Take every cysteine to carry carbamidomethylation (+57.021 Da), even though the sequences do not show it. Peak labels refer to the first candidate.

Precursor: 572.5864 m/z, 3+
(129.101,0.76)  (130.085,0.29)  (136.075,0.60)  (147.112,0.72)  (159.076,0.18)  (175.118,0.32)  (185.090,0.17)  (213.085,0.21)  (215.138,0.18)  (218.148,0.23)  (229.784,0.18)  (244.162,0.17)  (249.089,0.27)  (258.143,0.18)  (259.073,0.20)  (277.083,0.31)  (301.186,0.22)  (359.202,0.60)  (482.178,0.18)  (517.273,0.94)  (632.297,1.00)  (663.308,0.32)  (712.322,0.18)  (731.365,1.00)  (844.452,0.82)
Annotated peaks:
175.118 → y1 +R
359.202 → y3 +PS
517.273 → y5 +AS
632.297 → y6 +D
731.365 → y7 +V
844.452 → y8 +L
663.308 → y12^2+
277.083 → b2 +M[Oxidation]E
213.085 → b2-CH4SO
259.073 → b2-H2O
249.089 → a2
159.076 → int AS
185.090 → int PS
482.178 → int PSCH
Ranking:
- M[Oxidation]ENPSCHLVDASPSR [99%]
Modifications: oxidation on M1
Theoretical neutral mass: 1714.7403 Da
Error: -1.7 ppm
Source protein: UMP-CMP kinase 2, mitochondrial (Cmpk2, Q3U5Q7)
Protein positions: 417-431
Order not shown by the fragments: M1-E2, P4-H7, A11-S12, P13-S14

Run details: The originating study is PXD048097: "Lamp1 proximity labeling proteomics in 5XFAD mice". The sample originates from Mus musculus. The digestion used trypsin. Instrument: Q Exactive; fragmentation: HCD.